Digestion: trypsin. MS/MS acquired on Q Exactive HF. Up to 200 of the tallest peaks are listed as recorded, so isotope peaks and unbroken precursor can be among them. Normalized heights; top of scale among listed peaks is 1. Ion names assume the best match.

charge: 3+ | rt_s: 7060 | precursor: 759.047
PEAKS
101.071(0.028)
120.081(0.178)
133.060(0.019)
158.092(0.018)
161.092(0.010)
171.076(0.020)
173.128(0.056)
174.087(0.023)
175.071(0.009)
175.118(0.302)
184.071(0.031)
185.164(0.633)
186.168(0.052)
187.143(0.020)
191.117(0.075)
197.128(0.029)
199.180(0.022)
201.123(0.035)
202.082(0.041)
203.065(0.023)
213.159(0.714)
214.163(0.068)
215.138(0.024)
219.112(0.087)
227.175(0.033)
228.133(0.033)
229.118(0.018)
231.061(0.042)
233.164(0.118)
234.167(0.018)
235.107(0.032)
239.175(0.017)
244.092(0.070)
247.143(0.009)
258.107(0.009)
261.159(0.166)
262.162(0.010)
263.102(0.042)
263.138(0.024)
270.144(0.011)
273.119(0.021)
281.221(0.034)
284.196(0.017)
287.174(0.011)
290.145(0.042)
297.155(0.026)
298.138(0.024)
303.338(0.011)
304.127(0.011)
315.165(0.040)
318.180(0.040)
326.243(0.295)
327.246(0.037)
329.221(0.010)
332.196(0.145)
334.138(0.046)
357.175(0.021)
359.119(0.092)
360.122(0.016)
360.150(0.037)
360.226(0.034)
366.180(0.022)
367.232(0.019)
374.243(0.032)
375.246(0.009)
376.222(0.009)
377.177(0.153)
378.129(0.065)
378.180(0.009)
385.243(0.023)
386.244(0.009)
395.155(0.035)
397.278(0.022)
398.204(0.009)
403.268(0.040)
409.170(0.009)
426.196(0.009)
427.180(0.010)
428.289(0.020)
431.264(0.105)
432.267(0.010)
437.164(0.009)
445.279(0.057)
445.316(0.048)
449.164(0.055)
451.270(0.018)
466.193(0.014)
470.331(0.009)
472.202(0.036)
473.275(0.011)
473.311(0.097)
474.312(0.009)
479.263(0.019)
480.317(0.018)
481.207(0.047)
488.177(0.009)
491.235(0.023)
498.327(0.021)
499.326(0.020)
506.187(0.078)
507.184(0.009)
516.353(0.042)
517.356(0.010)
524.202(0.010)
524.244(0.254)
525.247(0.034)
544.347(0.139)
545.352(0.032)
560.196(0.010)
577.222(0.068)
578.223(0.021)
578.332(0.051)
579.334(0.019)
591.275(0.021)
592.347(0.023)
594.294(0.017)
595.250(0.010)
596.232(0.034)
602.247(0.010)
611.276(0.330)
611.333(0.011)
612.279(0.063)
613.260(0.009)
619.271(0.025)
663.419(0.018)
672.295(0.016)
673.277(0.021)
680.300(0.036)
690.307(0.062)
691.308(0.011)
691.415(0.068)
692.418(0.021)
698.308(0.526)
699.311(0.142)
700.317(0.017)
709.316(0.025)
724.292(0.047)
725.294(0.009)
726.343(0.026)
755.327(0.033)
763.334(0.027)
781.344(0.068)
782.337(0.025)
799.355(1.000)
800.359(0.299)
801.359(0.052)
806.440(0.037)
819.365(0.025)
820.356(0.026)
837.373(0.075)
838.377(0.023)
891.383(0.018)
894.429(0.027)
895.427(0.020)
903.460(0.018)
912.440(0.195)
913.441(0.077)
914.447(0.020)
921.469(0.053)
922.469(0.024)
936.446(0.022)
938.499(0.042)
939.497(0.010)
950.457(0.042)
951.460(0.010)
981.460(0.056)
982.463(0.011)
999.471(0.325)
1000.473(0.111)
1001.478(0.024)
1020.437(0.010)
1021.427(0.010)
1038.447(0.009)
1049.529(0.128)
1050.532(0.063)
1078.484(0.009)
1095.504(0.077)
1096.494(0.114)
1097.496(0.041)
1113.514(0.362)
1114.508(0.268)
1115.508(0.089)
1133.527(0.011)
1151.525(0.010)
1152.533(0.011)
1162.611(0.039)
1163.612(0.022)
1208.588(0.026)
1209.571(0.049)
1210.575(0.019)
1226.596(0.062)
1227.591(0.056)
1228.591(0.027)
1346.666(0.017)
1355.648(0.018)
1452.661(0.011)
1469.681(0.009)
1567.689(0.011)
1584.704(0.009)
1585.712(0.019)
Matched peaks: none
Interpretation: none found
Observed mass: 2274.119 Da